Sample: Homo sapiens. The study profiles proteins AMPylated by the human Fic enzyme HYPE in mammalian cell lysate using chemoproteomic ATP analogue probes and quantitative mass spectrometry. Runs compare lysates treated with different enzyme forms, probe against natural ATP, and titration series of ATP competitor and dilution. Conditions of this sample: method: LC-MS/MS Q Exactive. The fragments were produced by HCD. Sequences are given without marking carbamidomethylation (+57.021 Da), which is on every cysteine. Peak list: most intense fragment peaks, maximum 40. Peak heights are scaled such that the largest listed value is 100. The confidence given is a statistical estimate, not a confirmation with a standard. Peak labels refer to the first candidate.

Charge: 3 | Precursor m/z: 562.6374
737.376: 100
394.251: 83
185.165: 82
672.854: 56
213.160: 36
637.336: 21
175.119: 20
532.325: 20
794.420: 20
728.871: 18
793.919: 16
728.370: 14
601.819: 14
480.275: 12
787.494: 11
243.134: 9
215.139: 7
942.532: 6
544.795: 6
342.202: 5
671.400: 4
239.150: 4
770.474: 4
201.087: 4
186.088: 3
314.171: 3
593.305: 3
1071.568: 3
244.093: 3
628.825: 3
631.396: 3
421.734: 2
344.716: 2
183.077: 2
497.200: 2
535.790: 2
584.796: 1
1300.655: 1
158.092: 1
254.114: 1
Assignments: 737.376 (y(13) 2+), 394.251 (y(6) 2+), 185.165 (a(2)), 672.854 (y(12) 2+), 213.160 (b(2)), 637.336 (y(11) 2+), 175.119 (y(1)), 532.325 (y(4)), 794.420 (y(14) 2+ isotope), 728.871 (y(13)-H2O 2+ isotope), 793.919 (y(14) 2+), 728.370 (y(13)-H2O 2+), 601.819 (y(10) 2+), 480.275 (y(8) 2+), 787.494 (y(6)), 243.134 (LE internal), 215.139 (LE-CO internal), 544.795 (y(9) 2+), 342.202 (b(3)), 671.400 (y(5)-NH3), 770.474 (y(6)-NH3), 201.087 (EA internal), 186.088 (AN internal), 314.171 (LEA internal), 593.305 (y(10)-NH3 2+), 1071.568 (y(9)-NH3), 244.093 (NE internal), 628.825 (y(11)-NH3 2+), 344.716 (y(5) 2+), 183.077 (EA-H2O internal), 535.790 (y(9)-H2O 2+), 158.092 (y(1)-NH3)
Suggested sequence: VLEAANEGDVRPFIR (prob. 0.99)
Mods: none
Elemental formula: C74H120N22O23
Calculated mass: 1684.8897 Da
Error: +0.4 ppm
Protein match: Protein adenylyltransferase FICD (FICD, Q9BVA6)
Location: 402-416
Organism: Homo sapiens
Order not fixed by the main ion series: G8-D9, P12-I14